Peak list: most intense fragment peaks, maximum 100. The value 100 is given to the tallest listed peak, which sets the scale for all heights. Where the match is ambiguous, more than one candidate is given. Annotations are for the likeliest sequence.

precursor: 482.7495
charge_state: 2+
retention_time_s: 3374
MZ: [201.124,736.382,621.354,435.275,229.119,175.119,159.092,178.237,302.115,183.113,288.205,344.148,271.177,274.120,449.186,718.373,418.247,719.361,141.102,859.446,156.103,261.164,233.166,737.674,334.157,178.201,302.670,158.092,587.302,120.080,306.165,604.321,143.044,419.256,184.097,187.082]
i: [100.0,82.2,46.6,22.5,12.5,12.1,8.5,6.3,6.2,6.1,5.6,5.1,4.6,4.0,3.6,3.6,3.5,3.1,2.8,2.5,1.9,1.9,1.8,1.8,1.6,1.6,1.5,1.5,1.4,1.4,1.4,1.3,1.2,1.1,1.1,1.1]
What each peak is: 120.08 Imm-F; 158.09 y1-NH3+; 159.09 Imm-W; 175.12 y1+; 201.12 a2+; 229.12 b2+; 271.18 y2-NH3+; 274.12 int(DW-CO); 288.21 y2+; 302.12 int(DW); 302.67 y4-NH3++; 334.16 int(WF); 344.15 b3+; 418.25 y3-NH3+; 435.28 y3+; 449.19 int(DWF); 621.35 y4+; 718.37 y5-H2O+; 719.36 y5-NH3+; 736.38 y5+
Leading candidate: DLDWFLR (very strong)
Precursor mass error: +3.1 ppm | Cleavages seen: 5 of 6 | Stretches of unproven order: D1-L2

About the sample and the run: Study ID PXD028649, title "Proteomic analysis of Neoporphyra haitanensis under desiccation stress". The sample under study is from Pyropia haitanensis. Conditions of this sample: material: thalli; treatment: hydrated (control). The enzyme used for digestion was trypsin. The peptide ions were fragmented by HCD; the mass spectrometer was Orbitrap Fusion Lumos.